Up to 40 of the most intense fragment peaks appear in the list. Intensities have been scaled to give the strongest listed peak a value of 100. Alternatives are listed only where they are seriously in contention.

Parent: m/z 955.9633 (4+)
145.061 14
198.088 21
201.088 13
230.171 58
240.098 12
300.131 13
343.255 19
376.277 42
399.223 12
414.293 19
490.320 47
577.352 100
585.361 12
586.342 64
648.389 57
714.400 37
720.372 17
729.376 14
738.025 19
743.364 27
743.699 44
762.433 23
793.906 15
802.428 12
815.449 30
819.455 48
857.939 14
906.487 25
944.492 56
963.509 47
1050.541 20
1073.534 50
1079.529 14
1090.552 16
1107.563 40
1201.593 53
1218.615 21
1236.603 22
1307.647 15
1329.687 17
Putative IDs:
#1 LAGDQTEEQK(tmt)QQQGSAGGNAAGSAAEGSGSGNASNK(tmt) | 90%
Modified residues: a TMT 6/10/11-plex tag on K10 and a TMT 6/10/11-plex tag on K36
Matched intensity: 54%
Backbone bonds with an ion: 14 of 35
Protein match: Coatomer subunit beta (betaCOP, P45437)
Protein positions: 492-527
Fragment annotation: 376.277 = y1, 490.320 = y2, 577.352 = y3, 648.389 = y4, 762.433 = y5, 819.455 = y6, 906.487 = y7, 963.509 = y8, 1050.541 = y9, 1107.563 = y10, 1236.603 = y11, 1307.647 = y12, 1329.687 = b10, 729.376 = b11++, 802.428 = y6-NH3, 720.372 = b11-H2O++, 145.061 = internal-GS, 201.088 = internal-AE, 300.131 = internal-AGGN, 230.171 = intact tag

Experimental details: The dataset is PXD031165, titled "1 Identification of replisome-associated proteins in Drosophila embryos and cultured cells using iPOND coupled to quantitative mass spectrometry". Derived from Drosophila melanogaster. Experimental condition: extract: iPOND streptavidin pull-down of EdU-labelled nascent chromatin; multiplexed conditions: EdU pulse and thymidine chase replicates. Proteins were digested with trypsin. Fragmentation method: HCD.